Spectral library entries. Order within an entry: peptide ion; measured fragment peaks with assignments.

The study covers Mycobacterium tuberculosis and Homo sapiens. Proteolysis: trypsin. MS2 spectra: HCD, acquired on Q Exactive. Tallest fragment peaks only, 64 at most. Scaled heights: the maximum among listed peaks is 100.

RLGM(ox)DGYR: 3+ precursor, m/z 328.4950
(175.118,100) <y1>
(215.114,48)
(312.166,48)
(115.087,45)
(136.076,43) <immonium Y>
(395.202,40) <y3>
(112.087,32) <immonium R-NH3>
(299.217,30) <a3>
(343.207,30)
(158.092,28) <y1-NH3>
(502.539,22)
(254.160,22)
(338.182,22) <y2>
(225.169,20)
(129.102,20)
(125.635,15)
(143.117,12)
(157.108,12) <y1-H2O>
(270.191,12) <b2>
(140.081,12)
(191.632,11)
(232.140,11)
(227.149,11)
(513.315,9)
(193.096,9)
(214.141,9)
(130.159,9)
(116.070,8)
(240.140,8)
(326.181,8)
(113.070,8)
(242.197,8) <a2>
(143.082,8)
(183.148,7)
(475.189,7)
(510.224,6) <y4>
(124.460,6)
(525.944,6)
(125.659,6)
(106.896,6)
(196.642,6)
(131.066,5)
(110.072,5)
(123.080,5)
(172.862,5)
Posterior probability: 99%

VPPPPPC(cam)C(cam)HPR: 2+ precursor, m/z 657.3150
(136.075,100)
(258.143,47)
(1117.498,46) <y9>
(219.112,44)
(129.102,39)
(292.128,37)
(510.725,34) <y8^2+>
(462.201,33) <y7^2+>
(191.117,30)
(181.097,30)
(120.081,27)
(240.133,26)
(275.171,25)
(438.232,24)
(1020.447,23) <y8>
(923.394,22) <y7>
(257.160,22)
(126.055,17)
(559.257,16) <y9^2+>
(147.113,16)
(283.144,16)
(169.133,15) <a2>
(826.342,15) <y6>
(403.197,15)
(197.128,14) <b2>
(382.176,14)
(307.143,11)
(218.150,10)
(195.113,10)
(311.139,9)
(337.154,8)
(413.673,8) <y6^2+>
(239.149,8)
(101.071,8)
(1021.435,7)
(167.118,4)
(585.304,4)
(502.520,4)
(175.118,4) <y1>
(399.201,3)
(329.182,3)
(275.101,3)
(1273.488,3)
(272.168,3) <y2>
(125.629,3)
(906.361,3) <y7-NH3>
(347.193,3)
(125.621,3)
(568.276,2)
(264.132,2)
(607.768,2)
(194.634,2)
(201.124,2)
(286.141,2)
(1236.828,2)
(773.339,2)
(322.157,2)
(626.878,2)
(130.086,2)
(367.242,2)
(124.161,2)
(185.305,2)
(334.205,2)
(129.066,2)
Posterior probability: 99%

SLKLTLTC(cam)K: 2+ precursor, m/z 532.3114
(129.102,100) <y1-H2O>
(173.128,43) <a2>
(622.321,21) <y5>
(735.403,21) <y6>
(307.142,17) <y2>
(147.112,16) <y1>
(408.189,15) <y3>
(136.075,15)
(175.118,14)
(120.081,13)
(130.086,12) <y1-NH3>
(863.499,10) <y7>
(215.138,9)
(110.071,8)
(133.042,8) <immonium C(cam)>
(199.180,7)
(521.276,7) <y4>
(201.123,6) <b2>
(157.097,6)
(432.252,6) <y7^2+>
(185.165,6)
(187.144,5)
(197.164,5)
(442.301,5) <b4>
(102.055,5)
(101.071,5)
(242.185,5)
(262.085,4)
(227.174,4)
(717.395,4) <y6-H2O>
(183.148,4)
(197.128,4)
(262.139,4)
(514.273,4)
(141.102,4)
(185.092,4)
(143.117,4)
(424.290,3) <b4-H2O>
(289.131,3) <y2-H2O>
(488.309,3)
(423.742,3) <y7-NH3^2+>
(117.102,3)
(185.128,3)
(766.380,3)
(228.133,3)
(158.092,3)
(310.212,3)
(880.483,3)
(157.133,3)
(575.188,3)
(243.133,3)
(129.066,3)
(179.048,3)
(375.223,3)
(211.144,3)
(604.309,3) <y5-H2O>
(116.070,2)
(133.086,2)
(290.116,2) <y2-NH3>
(300.169,2)
(127.086,2)
(272.174,2)
(119.081,2)
(223.107,2)
Posterior probability: 99%

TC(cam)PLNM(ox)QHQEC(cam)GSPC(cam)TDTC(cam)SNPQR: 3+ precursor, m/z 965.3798
(119.081,100)
(262.084,57) <b2>
(1335.539,49) <y11>
(668.272,44) <y11^2+>
(862.378,42) <y7>
(400.229,35) <y3>
(1285.031,32) <y22-CH4SO^2+>
(1078.452,32) <y9>
(977.407,30) <y8>
(227.048,23)
(1317.035,22) <y22^2+>
(234.090,20) <a2>
(761.331,20) <y6>
(258.089,19) <C(cam)P internal>
(1285.514,19)
(175.118,18) <y1>
(1238.481,18) <y10>
(601.301,15) <y5>
(145.097,15)
(860.427,14)
(183.148,13) <PL-CO internal>
(230.094,12) <C(cam)P-CO internal>
(325.187,11) <PLN internal>
(514.271,10) <y4>
(947.461,10)
(101.071,10) <immonium Q>
(133.043,9) <immonium C(cam)>
(474.166,9) <PC(cam)TD internal>
(1298.525,9)
(383.204,9) <y3-NH3>
(1479.594,8) <y13>
(649.766,8)
(210.022,8)
(571.808,8)
(110.071,8) <immonium H>
(115.087,7)
(640.758,7)
(268.130,7)
(994.446,7)
(129.102,7)
(1308.017,7) <y22-H2O^2+>
(472.223,7) <b4>
(211.145,6) <PL internal>
(497.724,6)
(1280.516,6)
(371.175,6) <C(cam)PL internal>
(1212.464,6)
(1234.518,6)
(1179.952,5)
(1142.600,5)
(1277.034,5)
(528.236,3)
(359.138,3) <b3>
(948.450,3)
(659.268,3) <y11-H2O^2+>
(577.740,3)
(1639.625,3) <y14>
(563.743,3) <b9^2+>
(303.178,3) <y2>
(1768.676,3) <y15>
(1017.377,3) <y17^2+>
(107.167,3)
(619.743,3) <y10^2+>
(527.242,3)
Posterior probability: 99%